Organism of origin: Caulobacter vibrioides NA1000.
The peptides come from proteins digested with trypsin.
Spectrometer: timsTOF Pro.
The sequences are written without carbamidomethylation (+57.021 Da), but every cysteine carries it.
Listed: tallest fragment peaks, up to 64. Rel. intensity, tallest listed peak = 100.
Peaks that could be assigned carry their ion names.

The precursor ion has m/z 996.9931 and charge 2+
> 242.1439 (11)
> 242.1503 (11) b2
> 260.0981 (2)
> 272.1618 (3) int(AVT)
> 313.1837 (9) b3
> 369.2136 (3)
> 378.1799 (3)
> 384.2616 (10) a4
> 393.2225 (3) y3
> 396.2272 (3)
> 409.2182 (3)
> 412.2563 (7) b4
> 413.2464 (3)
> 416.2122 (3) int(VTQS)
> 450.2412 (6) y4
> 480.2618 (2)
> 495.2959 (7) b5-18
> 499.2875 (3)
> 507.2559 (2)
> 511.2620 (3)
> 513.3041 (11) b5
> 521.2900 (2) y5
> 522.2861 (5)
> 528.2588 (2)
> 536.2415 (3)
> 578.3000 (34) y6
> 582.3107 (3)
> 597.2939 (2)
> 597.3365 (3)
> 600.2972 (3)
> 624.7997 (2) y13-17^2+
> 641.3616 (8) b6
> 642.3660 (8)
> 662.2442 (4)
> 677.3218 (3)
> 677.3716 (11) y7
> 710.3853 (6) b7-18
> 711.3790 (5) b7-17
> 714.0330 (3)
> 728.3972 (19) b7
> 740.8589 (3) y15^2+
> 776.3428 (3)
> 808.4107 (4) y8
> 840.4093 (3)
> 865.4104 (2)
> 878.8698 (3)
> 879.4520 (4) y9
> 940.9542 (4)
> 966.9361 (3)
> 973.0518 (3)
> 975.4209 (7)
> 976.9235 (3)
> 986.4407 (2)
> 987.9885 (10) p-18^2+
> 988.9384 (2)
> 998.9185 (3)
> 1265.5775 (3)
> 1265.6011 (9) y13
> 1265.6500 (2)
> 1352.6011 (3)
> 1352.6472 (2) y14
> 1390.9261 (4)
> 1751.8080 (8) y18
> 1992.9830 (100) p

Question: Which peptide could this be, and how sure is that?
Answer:
- LQAVTQSPSDSAMVGAGFAR (0.99)

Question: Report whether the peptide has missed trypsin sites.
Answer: No, none.

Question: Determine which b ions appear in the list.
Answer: b2, b3, b4, b5, b6 and b7.

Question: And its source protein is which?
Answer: Imidazolonepropionase-related amidohydrolase (CCNA_00302, A0A0H3C5L3), residues 100 to 119.

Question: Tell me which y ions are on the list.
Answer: y3, y4, y5, y6, y7, y8, y9, y13, y14, y15 and y18.